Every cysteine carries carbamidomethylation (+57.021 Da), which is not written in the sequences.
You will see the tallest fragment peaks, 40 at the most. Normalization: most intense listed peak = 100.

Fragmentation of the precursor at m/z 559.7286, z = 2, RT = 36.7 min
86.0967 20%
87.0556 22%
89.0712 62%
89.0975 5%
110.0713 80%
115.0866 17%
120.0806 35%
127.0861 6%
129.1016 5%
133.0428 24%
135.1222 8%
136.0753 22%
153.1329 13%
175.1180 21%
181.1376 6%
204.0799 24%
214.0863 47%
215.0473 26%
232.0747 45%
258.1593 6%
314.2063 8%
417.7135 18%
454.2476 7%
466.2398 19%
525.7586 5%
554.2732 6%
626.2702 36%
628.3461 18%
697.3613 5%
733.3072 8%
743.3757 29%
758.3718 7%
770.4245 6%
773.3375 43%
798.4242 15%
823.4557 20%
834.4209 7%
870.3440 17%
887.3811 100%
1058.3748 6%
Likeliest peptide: ACNFCYQR - 0.99
Chemical formula: C46H67N15O14S2 | Monoisotopic mass: 1117.4433 Da | Explained intensity: 45% | Backbone bonds with an ion: 5 of 7 | Observed mass: 1117.443 Da
Ion assignments:
887.3811 → y6
232.0747 → b2
773.3375 → y5
626.2702 → y4
120.0806 → imm. F
204.0799 → a2
133.0428 → imm. C(cam)
136.0753 → imm. Y
87.0556 → imm. N
175.1180 → y1
466.2398 → y3

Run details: Sample source (organism): Homo sapiens. Experimental condition: strain: HCA2-hTert; material: primary fibroblasts; genotype: ATG7 knockout; treatment: heavy SILAC labeling (13C6 Arg, 13C6 Lys); time: 2 days of labeling; medium: SILAC MEM with 15% dialyzed FBS; setting: confluent quiescent culture. The data were collected using HCD fragmentation.